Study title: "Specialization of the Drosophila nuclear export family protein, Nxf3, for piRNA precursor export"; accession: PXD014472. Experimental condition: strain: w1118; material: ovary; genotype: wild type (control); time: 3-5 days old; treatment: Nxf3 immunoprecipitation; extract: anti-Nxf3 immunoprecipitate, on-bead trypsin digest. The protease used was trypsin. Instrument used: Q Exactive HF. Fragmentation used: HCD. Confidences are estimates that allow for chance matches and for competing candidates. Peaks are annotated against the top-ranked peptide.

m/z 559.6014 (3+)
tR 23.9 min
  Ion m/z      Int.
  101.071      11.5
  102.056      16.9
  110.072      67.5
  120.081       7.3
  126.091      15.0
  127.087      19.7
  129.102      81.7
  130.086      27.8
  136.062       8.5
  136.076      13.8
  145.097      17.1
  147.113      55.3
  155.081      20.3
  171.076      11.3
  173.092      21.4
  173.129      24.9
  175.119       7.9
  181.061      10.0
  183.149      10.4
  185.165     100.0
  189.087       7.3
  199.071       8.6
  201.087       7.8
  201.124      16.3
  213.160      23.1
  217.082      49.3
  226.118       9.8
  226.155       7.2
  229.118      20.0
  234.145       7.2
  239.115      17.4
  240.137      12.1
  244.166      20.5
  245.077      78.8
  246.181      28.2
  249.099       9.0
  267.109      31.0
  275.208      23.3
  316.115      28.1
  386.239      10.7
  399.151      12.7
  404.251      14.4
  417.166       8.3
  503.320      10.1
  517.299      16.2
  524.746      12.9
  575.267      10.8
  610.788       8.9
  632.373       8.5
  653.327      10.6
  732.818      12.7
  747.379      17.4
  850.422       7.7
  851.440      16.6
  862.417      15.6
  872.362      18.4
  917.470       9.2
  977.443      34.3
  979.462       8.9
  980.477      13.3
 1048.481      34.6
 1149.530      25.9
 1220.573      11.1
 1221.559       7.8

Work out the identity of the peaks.
147.113 y(1), 275.208 y(2), 404.251 y(3), 503.320 y(4), 862.417 y(7), 977.443 y(8), 1048.481 y(9), 524.746 y(9)^2, 1149.530 y(10), 575.267 y(10)^2, 1220.573 y(11), 610.788 y(11)^2, 732.818 y(13)^2, 213.160 b(2), 129.102 y(1)-18, 130.086 y(1)-17, 386.239 y(3)-18, 185.165 a(2), 316.115 internal DEA, 102.056 Imm-E

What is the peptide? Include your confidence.
VLDEATADDDEVEKK [99%]

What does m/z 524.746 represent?
You are looking at y(9)^2 at m/z 524.746, which corresponds to the last 9 residues (ADDDEVEKK), charge 2+.

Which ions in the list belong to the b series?
b2.

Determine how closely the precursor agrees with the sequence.
Calculated m/z: 559.6002; error: +2.1 ppm.

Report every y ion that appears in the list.
y1, y2, y3, y4, y7, y8, y9, y10, y11 and y13.